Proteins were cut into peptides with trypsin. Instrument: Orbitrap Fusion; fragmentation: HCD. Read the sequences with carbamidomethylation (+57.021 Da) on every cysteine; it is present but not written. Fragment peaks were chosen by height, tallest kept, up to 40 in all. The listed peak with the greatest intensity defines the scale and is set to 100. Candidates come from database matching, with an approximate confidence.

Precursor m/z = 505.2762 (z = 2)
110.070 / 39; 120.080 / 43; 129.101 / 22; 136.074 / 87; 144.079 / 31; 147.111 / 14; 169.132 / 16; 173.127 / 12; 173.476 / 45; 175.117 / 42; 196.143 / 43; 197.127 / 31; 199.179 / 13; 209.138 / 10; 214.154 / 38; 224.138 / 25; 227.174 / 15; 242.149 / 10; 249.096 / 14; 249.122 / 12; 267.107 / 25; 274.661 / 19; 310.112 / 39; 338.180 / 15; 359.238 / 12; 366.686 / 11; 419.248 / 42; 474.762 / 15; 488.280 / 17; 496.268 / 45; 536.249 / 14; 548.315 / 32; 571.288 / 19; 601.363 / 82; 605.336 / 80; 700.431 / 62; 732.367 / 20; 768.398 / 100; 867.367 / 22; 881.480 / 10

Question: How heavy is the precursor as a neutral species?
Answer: Using (m/z − 1.00728) × 2, the mass is 1008.538 Da.

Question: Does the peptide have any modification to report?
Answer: None to report.

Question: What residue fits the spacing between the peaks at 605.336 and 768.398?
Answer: Here the gap is 163.062, a match for tyrosine (Y) with its residue mass of 163.063.

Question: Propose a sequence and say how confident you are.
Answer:
- QLYGPLYR	99%

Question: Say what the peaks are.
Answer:
- 136.074: Imm-Y
- 175.117: y1
- 214.154: a2
- 224.138: b2-H2O
- 242.149: b2
- 274.661: y4^2
- 338.180: y2
- 496.268: p-H2O^2
- 548.315: y4
- 605.336: y5
- 768.398: y6
- 881.480: y7

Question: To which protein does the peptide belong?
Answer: Mitochondrial chaperone BCS1 (H4Q32_008466, A0ABQ8MD49), residues 2056 to 2063.